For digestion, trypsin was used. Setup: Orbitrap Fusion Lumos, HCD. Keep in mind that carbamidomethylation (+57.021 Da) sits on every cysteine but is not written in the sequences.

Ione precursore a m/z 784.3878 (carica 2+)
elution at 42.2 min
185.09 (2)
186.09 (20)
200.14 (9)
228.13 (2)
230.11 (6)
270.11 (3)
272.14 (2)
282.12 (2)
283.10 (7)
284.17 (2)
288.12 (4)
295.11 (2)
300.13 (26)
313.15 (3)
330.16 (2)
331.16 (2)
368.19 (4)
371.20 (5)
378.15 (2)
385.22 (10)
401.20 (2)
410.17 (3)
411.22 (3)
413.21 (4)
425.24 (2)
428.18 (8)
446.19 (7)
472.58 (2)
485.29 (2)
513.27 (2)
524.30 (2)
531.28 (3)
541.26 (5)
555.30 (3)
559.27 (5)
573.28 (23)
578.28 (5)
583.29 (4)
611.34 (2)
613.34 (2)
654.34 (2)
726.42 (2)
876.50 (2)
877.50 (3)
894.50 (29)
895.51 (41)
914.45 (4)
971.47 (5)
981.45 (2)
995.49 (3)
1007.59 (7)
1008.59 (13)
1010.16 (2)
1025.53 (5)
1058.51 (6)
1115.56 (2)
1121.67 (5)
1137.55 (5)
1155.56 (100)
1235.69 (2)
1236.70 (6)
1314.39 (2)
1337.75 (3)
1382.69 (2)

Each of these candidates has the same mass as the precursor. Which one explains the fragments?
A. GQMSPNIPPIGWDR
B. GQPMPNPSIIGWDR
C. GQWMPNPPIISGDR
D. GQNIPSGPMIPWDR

D - GQNIPSGPMIPWDR.

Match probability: 0.99
Peak labels:
185.09	internal PS
186.09	b_2
200.14	internal NI-28
228.13	internal NI
272.14	a_3
282.12	b_3-18
283.10	b_3-17
300.13	b_3
385.22	a_4
413.21	b_4
573.28	y_4
578.28	y_10^2+
583.29	internal PSGPMI
914.45	y_7
971.47	y_8
995.49	b_10
1058.51	y_9
1137.55	y_10-18
1155.56	y_10
1382.69	y_12